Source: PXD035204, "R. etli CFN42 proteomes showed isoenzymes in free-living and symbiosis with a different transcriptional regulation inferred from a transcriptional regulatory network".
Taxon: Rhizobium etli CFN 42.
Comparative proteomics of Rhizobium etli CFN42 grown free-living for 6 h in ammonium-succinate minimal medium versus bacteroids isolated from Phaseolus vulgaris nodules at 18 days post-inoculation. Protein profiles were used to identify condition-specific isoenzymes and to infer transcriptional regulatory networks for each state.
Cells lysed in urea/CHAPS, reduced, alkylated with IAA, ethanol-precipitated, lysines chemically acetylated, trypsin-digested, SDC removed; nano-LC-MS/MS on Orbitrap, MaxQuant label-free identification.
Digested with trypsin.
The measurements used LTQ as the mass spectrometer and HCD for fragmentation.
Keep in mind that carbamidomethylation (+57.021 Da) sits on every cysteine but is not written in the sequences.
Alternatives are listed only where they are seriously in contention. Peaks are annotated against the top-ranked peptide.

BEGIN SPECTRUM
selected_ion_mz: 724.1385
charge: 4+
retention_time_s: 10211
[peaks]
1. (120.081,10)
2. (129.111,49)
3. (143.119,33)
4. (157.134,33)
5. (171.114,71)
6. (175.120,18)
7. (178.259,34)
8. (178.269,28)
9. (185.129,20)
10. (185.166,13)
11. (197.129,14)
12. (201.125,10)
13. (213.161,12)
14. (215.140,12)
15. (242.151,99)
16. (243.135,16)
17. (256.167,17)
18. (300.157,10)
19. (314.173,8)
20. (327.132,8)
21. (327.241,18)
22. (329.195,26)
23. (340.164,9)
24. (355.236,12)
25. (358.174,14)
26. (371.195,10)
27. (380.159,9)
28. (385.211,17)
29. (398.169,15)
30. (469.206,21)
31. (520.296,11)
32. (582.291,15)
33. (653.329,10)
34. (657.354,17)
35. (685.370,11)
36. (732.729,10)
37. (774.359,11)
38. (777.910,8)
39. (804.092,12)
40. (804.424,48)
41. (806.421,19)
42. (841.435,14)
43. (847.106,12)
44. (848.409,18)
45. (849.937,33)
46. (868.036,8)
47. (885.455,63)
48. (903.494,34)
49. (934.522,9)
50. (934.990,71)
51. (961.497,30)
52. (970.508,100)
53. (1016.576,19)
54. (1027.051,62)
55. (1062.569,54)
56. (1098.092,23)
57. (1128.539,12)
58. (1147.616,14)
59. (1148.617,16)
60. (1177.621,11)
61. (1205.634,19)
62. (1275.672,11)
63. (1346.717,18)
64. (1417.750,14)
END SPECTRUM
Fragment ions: imm(F) (120.081), a2 (143.119), AL-CO internal (157.134), b2 (171.114), y1 (175.120), AL internal (185.129), IV-CO internal (185.166), TI-H2O internal (197.129), IV internal (213.161), TI internal (215.140), b3 (242.151), LE internal (243.135), AAL internal (256.167), LEG internal (300.157), ALE internal (314.173), a4 (327.241), b4 (355.236), ALEG internal (371.195), AALE internal (385.211), y4 (520.296), y5 (657.354), y13++ (777.910), y24+++ (804.092), y6 (804.424), y14++ (806.421), y25+++ (847.106), y15++ (849.937), y16++ (885.455), y7 (903.494), y17++ (934.990), y18-H2O++ (961.497), y18++ (970.508), y8 (1016.576), y19++ (1027.051), y20++ (1062.569), y21++ (1098.092), y9 (1147.616), y22++ (1148.617), y24++ (1205.634), y10 (1275.672), y11 (1346.717), y12 (1417.750)
Top candidate: VAALEGGTAALAVASGHAAQMIVFHTIMR (confidence 0.99)
Chemical formula: C127H209N37O36S2; Mass error: +5.1 ppm; Intensity explained: 77%; Backbone bonds with an ion: 24 of 28; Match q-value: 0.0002; Residues whose order the peaks leave open: V1-A2, T26-M28